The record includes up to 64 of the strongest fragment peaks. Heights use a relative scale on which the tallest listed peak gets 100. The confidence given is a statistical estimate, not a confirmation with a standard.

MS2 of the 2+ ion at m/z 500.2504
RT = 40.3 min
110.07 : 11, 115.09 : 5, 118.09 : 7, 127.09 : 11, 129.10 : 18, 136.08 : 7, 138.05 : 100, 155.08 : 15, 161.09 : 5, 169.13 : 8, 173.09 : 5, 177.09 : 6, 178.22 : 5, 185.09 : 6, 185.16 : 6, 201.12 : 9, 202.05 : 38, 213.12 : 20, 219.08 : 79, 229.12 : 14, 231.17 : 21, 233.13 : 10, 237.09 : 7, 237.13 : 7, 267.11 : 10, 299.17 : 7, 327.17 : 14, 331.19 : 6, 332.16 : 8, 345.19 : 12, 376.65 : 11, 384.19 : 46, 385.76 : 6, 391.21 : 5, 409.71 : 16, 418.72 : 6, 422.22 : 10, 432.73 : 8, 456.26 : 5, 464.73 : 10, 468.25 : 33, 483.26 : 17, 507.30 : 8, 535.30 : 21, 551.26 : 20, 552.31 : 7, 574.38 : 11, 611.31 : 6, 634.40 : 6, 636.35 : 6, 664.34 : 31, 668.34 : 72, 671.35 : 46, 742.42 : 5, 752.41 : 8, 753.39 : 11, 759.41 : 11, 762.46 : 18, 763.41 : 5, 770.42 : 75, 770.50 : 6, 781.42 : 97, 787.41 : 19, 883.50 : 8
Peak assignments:
imm(H): 110.07
y1: 118.09
b2-CH4SO: 155.08
b2: 219.08
y2-H2O: 229.12
LGQ internal: 299.17
b3: 332.16
y3: 384.19
y7++: 391.21
GQVH internal: 422.22
y8-CH4SO++: 432.73
y8++: 464.73
precursor-CH4SO++: 468.25
y4: 483.26
b6-CH4SO: 552.31
y5: 611.31
y6: 668.34
y7-H2O: 763.41
y7: 781.42
Top hit: AM[+15.9949]LGQVHEV (99%)
Modified residues: oxidation on M2
Precursor mass error: +0.7 ppm
Share of listed intensity explained: 40%
Cleavages seen: 7 of 8
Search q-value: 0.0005
From protein: Collagen alpha-1(XVIII) chain (COL18A1, P39060)
Residues: 1453-1461
Organism: Homo sapiens

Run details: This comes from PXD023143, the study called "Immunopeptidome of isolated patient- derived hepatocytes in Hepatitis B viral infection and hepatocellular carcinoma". Sample: Homo sapiens. The sample: extract: HLA-I bound peptides (immunoprecipitation). The experiment did not involve protease digestion of the sample. Run on Orbitrap Fusion Lumos, fragmented with HCD.